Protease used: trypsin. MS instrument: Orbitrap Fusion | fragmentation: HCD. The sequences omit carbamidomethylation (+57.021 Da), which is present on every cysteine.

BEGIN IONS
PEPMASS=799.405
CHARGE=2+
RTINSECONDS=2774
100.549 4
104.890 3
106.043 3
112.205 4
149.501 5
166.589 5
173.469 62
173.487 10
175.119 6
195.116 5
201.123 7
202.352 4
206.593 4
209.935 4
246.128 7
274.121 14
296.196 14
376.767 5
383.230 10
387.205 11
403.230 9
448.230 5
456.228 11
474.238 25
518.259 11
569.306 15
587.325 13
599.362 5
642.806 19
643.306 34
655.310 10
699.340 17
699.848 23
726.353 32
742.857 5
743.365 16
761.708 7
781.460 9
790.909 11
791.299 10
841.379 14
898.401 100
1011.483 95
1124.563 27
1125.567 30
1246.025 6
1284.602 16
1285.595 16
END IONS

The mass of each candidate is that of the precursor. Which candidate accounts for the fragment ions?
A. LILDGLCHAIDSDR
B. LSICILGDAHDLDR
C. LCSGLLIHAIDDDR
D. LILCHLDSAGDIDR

B
Looking at matched b and y ions, we get 2 for A, 16 for B, 4 for C and 4 for D.

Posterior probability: 99%
Peak assignments:
175.119 y1
201.123 b2
246.128 IC-CO internal
274.121 IC internal
296.196 b3-H2O
387.205 ICI internal
403.230 y3
456.228 b4-H2O
474.238 b4
518.259 y4
569.306 b5-H2O
587.325 b5
642.806 y11++
655.310 y5
699.340 y12++
699.848 y12++ M+1
726.353 y6
742.857 y13++
841.379 y7
898.401 y8
1011.483 y9
1124.563 y10
1125.567 y10 M+1
1284.602 y11
1285.595 y11 M+1